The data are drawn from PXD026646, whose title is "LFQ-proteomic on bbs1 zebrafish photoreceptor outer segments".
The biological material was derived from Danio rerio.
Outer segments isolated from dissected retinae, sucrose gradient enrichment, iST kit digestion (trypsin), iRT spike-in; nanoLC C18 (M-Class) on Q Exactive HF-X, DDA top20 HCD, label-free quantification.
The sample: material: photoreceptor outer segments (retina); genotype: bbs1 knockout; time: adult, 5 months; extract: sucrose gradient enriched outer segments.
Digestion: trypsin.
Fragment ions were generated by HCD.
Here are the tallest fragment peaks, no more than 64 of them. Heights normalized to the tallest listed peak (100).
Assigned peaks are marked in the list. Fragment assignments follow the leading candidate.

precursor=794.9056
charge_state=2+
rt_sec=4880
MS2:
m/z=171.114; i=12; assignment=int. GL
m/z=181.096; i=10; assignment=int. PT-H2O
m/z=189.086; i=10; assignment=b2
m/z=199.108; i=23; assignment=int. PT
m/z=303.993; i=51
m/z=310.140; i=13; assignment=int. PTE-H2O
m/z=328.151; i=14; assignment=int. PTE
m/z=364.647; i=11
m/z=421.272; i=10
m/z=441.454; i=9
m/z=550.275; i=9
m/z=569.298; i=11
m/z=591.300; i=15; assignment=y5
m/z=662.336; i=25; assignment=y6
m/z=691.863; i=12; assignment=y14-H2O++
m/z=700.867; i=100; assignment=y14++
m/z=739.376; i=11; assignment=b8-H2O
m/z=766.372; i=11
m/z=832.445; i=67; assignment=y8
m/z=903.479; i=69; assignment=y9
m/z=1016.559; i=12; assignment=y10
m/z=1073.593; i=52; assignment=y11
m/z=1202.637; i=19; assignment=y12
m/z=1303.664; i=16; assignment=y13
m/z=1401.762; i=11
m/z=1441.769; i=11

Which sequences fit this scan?
TSPTEGLAGLATDLDK
Probability correct: 99%
Runners-up: -

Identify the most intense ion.
The peak at m/z 700.867 comes from y14++, that is, the last 14 residues (PTEGLAGLATDLDK), charge 2+.